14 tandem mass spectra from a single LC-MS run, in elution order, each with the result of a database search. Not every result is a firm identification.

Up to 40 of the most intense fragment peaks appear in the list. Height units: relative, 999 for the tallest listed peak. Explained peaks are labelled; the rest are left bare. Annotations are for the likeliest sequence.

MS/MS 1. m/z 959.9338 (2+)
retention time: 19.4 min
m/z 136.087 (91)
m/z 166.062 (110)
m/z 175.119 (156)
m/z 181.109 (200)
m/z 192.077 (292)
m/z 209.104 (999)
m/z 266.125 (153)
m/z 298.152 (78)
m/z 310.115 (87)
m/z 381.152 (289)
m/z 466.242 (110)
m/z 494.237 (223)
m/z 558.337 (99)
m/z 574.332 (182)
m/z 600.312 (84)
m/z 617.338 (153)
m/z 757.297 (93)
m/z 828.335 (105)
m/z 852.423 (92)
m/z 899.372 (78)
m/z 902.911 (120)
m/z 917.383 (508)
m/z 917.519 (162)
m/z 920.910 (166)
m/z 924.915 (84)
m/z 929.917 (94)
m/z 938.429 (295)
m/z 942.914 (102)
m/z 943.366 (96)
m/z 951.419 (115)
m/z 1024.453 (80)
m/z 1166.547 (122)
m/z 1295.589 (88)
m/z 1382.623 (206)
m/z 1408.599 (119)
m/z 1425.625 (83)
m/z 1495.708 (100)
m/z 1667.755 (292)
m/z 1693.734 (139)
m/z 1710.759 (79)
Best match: unidentified

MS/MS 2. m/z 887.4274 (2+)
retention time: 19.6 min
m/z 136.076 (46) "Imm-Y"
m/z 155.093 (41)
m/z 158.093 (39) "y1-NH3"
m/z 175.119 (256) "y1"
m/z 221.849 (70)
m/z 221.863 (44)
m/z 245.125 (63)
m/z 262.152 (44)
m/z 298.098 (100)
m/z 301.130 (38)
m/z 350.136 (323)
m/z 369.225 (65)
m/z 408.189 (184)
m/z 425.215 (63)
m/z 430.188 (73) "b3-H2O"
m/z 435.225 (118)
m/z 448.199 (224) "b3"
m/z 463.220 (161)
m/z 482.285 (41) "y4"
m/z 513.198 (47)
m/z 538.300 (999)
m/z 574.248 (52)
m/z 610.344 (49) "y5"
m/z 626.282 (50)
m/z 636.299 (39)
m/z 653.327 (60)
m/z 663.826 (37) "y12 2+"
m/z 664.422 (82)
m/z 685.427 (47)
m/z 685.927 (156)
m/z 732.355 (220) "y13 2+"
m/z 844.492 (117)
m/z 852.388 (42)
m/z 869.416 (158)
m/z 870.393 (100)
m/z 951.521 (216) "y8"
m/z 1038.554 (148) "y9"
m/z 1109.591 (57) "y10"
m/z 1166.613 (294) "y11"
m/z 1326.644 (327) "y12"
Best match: FYHC(cam)GASPMIQHVAR
P(correct): 90%
Alternatives: none
Precursor mass error: +9.2 ppm
Bond coverage: 9 of 14
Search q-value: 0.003
Organism: Candidatus Nitrospira
Peptide ends: one end was not made by the enzyme

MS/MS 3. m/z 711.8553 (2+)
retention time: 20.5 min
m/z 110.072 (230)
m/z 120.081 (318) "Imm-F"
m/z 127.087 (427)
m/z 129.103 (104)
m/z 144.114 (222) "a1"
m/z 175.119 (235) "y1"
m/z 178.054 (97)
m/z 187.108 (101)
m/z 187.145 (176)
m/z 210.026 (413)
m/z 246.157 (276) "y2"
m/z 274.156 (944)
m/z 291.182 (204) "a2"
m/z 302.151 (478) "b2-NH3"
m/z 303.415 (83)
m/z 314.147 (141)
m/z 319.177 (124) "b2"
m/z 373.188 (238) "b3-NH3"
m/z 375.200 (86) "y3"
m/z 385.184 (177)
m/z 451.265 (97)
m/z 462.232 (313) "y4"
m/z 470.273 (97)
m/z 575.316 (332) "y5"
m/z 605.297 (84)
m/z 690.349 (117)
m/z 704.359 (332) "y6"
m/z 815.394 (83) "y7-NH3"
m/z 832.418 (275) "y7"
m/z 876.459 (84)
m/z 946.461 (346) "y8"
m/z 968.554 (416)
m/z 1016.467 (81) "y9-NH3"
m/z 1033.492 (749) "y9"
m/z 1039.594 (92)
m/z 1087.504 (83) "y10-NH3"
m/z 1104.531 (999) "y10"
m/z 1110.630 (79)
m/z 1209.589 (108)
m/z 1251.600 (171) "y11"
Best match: K(carb)FASNQELSEAR
P(correct): 70%
Alternatives: (carb)-KFASNQELSEAR, 20%
Positional isomers that this scan does not fully resolve.
Organism: Candidatus Nitrospira

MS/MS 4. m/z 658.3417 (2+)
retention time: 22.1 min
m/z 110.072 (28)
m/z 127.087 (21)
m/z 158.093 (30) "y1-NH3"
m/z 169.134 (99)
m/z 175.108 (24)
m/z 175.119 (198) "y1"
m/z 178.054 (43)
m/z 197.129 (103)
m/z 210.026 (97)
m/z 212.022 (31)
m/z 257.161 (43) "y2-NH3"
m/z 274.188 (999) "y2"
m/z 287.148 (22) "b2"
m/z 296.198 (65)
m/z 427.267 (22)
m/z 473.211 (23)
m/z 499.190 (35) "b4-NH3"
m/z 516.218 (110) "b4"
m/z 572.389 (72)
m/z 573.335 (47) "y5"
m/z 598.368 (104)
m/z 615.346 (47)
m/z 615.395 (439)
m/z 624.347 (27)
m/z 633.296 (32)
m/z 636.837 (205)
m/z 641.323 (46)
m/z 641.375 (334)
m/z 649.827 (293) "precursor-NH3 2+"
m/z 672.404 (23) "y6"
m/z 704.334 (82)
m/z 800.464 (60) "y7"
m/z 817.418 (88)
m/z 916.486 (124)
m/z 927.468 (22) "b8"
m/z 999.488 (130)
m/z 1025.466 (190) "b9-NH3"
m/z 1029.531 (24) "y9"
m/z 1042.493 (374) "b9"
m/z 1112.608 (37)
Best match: (carb)-SRNDQVALDVR
P(correct): 85%
Alternatives: none
Precursor mass error: +3.7 ppm
Bond coverage: 7 of 10
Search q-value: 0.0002
Organism: Candidatus Nitrospira

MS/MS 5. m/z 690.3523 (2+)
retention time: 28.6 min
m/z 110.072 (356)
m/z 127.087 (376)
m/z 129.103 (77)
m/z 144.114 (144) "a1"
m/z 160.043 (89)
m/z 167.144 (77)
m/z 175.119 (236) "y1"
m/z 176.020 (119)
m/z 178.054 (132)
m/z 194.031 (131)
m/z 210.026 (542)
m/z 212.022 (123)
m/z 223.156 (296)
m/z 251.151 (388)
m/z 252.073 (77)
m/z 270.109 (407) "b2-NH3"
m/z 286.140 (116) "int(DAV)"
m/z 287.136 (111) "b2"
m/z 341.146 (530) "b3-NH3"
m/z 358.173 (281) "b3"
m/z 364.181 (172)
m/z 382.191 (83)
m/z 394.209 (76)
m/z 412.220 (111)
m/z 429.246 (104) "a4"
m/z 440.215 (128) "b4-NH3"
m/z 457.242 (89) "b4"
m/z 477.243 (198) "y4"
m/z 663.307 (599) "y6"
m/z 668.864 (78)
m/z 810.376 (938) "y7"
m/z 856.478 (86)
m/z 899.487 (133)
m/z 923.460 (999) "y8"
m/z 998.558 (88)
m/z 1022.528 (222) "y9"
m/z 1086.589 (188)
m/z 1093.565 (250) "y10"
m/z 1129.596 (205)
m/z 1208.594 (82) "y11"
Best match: K(carb)DAVLFGESQSR
P(correct): 55%
Alternatives: (carb)-KDAVLFGESQSR, 30%
Positional isomers that this scan does not fully resolve.
Organism: Candidatus Nitrospira

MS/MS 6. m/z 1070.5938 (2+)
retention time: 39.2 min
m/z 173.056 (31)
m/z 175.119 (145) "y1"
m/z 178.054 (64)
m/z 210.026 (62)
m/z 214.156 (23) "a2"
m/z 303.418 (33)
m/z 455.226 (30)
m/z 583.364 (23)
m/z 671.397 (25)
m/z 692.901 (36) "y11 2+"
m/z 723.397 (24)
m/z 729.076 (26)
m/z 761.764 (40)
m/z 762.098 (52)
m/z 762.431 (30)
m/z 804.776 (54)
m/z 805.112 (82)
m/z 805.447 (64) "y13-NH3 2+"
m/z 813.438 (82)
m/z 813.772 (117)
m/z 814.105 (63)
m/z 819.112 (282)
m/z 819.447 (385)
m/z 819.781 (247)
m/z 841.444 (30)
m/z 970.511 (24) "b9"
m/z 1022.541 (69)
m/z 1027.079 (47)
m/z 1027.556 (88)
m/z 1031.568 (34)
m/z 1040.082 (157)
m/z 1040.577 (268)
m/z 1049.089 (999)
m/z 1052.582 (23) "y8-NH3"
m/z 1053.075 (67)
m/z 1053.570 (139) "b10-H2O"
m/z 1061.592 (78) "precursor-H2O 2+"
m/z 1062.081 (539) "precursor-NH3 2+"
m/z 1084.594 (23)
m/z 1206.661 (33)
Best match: QINSALETLTPREEK(carb)VLR
P(correct): 30%
Alternatives: (carb)-QINSALETLTPREEKVLR, 5%
Positional isomers that this scan does not fully resolve.

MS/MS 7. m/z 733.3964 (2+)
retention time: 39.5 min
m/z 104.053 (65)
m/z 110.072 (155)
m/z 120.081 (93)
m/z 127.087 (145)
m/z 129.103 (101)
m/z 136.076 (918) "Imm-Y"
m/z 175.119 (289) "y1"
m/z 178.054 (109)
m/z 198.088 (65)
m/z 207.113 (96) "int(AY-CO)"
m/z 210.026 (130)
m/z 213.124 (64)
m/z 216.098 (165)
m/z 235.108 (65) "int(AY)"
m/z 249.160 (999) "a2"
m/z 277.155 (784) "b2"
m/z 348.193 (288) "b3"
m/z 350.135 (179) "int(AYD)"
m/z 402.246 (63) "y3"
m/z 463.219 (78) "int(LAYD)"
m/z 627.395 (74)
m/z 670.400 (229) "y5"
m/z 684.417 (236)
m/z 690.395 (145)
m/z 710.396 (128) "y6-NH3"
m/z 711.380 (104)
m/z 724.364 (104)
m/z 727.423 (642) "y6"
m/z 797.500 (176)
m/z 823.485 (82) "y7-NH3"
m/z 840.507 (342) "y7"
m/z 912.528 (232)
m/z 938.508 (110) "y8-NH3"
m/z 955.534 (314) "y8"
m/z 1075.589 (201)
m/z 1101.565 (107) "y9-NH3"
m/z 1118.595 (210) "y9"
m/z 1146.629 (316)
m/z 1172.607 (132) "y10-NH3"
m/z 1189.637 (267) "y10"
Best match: YLAYDLGPK(carb)NIR
P(correct): 85%
Alternatives: none
Precursor mass error: +3.9 ppm
Bond coverage: 8 of 11
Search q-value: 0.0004
Organism: Candidatus Nitrospira

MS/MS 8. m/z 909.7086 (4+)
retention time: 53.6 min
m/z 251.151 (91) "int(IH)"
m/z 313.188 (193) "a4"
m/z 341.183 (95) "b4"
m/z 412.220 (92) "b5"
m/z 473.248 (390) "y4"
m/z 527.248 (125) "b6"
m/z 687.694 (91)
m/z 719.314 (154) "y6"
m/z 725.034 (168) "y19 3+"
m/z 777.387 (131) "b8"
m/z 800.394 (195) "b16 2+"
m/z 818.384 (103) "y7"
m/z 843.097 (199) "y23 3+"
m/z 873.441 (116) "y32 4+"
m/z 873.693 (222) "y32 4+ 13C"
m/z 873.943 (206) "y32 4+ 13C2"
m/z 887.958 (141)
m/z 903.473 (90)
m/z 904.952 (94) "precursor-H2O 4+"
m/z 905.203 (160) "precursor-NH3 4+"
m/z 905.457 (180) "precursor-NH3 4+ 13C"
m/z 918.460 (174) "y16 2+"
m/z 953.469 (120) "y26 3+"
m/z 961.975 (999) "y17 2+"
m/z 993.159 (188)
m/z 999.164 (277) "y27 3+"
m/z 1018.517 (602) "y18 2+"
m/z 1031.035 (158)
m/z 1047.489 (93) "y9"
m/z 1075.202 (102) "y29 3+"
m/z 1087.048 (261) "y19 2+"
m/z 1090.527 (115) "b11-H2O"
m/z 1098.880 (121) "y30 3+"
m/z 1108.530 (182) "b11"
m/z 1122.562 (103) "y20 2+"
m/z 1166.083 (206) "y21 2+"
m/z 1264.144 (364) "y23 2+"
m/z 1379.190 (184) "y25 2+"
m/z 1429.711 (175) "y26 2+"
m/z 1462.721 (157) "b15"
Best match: SGPVADIHTTEPVSAHISGSFREIVTQVMDSNPR isolated at M+1
P(correct): 99%
Alternatives: none
Bond coverage: 18 of 33
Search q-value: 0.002
Organism: Candidatus Nitrospira

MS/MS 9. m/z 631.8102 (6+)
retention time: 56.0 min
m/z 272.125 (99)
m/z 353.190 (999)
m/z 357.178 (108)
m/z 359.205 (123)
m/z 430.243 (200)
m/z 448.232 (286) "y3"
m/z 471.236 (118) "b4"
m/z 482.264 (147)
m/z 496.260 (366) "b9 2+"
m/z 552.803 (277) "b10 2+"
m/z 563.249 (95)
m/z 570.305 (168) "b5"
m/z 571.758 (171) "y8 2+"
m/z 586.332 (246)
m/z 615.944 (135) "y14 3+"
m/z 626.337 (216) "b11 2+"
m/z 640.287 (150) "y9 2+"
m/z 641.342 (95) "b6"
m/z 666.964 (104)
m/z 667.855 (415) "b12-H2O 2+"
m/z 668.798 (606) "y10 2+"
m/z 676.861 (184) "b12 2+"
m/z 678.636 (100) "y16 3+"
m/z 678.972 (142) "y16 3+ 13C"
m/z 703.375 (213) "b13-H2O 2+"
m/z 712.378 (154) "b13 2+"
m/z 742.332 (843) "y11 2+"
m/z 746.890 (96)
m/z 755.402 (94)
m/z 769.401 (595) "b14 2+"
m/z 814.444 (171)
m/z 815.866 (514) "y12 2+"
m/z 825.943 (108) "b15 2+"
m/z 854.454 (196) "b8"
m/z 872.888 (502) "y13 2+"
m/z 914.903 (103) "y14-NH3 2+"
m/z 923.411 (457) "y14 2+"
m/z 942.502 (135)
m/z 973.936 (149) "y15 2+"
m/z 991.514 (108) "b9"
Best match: LGYHVAVNHLFTANLTSTTNFFGHYMERDWSR isolated at M+1
P(correct): 99%
Alternatives: none
Bond coverage: 21 of 31
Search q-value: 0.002
Organism: Candidatus Nitrospira

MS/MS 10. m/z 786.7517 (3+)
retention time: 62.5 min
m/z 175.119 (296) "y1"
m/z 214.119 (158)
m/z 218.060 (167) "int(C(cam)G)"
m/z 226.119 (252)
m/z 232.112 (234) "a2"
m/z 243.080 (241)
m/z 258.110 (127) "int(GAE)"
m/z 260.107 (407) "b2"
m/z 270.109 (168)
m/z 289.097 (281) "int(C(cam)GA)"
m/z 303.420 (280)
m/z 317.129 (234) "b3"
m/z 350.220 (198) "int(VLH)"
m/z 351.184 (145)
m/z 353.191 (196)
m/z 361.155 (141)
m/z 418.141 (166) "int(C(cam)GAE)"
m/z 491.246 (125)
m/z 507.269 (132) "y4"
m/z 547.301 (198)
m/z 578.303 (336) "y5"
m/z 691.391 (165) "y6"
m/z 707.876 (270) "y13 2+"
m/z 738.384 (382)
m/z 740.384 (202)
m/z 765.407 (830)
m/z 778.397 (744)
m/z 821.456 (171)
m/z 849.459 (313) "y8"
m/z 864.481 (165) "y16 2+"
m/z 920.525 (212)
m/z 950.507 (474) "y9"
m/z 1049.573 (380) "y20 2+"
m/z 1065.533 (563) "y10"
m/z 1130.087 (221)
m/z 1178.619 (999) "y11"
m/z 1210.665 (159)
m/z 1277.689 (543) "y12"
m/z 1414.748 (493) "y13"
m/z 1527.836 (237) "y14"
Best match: VC(cam)GAELTVLHVIDTGTLAAFNR isolated at M+1
P(correct): 99%
Alternatives: none
Bond coverage: 14 of 21
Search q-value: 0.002
Organism: Candidatus Nitrospira

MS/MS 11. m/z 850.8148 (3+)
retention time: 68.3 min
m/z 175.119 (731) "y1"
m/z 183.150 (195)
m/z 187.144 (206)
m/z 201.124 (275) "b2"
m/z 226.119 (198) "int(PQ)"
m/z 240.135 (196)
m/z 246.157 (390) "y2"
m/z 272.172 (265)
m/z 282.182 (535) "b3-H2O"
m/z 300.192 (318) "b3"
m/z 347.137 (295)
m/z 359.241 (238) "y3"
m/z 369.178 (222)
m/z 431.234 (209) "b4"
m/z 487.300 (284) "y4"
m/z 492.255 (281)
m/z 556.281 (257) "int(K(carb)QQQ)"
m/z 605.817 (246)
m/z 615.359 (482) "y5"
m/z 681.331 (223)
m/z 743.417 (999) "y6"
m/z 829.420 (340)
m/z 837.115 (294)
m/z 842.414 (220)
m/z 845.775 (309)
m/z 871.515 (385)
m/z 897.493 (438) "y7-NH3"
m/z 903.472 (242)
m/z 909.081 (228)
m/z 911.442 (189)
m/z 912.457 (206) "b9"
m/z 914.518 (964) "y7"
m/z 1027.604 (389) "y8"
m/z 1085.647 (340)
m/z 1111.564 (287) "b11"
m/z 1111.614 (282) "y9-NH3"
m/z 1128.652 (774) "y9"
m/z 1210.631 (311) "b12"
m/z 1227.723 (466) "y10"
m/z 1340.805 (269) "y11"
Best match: ISVMGPQQAAQVLVTIK(carb)QQQLAR
P(correct): 90%
Alternatives: none
Precursor mass error: +4.5 ppm
Bond coverage: 16 of 22
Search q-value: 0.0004
Organism: Candidatus Nitrospira

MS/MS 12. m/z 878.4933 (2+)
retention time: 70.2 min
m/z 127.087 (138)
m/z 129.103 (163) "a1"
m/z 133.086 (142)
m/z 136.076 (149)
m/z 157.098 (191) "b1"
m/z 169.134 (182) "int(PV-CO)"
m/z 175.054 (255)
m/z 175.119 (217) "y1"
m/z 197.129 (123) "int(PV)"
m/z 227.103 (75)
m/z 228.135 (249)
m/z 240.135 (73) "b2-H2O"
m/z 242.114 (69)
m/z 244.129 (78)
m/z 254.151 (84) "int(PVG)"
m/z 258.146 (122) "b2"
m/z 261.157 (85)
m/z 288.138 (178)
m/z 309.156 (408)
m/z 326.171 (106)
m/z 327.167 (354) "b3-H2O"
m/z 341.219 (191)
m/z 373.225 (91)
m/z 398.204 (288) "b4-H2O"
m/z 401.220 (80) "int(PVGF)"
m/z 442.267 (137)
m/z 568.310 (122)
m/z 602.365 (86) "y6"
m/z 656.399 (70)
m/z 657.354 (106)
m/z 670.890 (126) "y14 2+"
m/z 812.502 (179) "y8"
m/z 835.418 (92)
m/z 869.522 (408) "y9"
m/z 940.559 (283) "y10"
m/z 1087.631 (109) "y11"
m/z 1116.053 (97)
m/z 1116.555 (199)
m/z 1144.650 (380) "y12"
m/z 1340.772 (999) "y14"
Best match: (carb)-LTSAPVGFAGPIGLSGIR
P(correct): 85%
Alternatives: none
Precursor mass error: +2.3 ppm
Bond coverage: 10 of 17
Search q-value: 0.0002
Organism: Candidatus Nitrospira

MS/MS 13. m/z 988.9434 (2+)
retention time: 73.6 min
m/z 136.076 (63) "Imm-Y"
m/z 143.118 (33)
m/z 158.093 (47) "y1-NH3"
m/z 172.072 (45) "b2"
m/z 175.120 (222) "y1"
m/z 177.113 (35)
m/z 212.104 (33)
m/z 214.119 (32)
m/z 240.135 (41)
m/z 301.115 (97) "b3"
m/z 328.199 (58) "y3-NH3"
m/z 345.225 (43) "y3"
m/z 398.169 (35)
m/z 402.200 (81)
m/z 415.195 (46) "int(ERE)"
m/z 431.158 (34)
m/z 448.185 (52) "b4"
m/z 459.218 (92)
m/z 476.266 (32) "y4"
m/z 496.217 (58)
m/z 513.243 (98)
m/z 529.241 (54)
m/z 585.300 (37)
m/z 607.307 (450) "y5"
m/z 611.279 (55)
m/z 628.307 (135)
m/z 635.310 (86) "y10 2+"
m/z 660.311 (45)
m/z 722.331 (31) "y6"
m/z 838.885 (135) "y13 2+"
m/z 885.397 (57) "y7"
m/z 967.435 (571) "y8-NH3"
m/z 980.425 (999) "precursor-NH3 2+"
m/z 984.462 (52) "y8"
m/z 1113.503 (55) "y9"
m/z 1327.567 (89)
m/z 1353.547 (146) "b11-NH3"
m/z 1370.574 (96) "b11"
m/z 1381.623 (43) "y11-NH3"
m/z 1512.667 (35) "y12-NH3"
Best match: (carb)-GAEFMEREVYDMMGIR
P(correct): 85%
Alternatives: none
Precursor mass error: +6.7 ppm
Bond coverage: 12 of 15
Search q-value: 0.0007
Organism: Candidatus Nitrospira

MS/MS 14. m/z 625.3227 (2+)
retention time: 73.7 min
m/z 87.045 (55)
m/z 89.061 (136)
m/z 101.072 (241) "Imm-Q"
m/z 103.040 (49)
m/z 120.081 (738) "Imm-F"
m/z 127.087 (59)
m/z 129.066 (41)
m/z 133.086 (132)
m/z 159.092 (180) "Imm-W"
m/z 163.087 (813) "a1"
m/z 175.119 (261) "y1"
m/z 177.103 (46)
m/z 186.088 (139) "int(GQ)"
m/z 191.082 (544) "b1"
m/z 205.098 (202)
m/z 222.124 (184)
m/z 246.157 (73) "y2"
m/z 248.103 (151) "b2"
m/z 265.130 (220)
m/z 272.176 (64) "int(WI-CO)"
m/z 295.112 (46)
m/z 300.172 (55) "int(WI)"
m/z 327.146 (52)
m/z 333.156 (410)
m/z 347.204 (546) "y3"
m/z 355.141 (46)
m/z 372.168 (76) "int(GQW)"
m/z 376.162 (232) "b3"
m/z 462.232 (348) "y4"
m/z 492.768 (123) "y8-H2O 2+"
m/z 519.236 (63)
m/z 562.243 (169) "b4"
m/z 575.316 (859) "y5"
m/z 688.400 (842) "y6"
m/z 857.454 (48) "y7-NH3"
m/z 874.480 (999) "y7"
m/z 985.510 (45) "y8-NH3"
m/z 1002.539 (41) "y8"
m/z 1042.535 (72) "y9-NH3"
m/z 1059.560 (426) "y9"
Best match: (carb)-FGQWILDTAR
P(correct): 90%
Alternatives: none
Precursor mass error: +4.6 ppm
Bond coverage: 9 of 9
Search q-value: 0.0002
Organism: Candidatus Nitrospira

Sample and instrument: Material from Candidatus Nitrospira inopinata was analysed. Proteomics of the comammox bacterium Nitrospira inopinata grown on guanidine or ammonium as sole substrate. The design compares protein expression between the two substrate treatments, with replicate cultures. Digest: trypsin. Spectra from Q Exactive HF, fragmentation method HCD.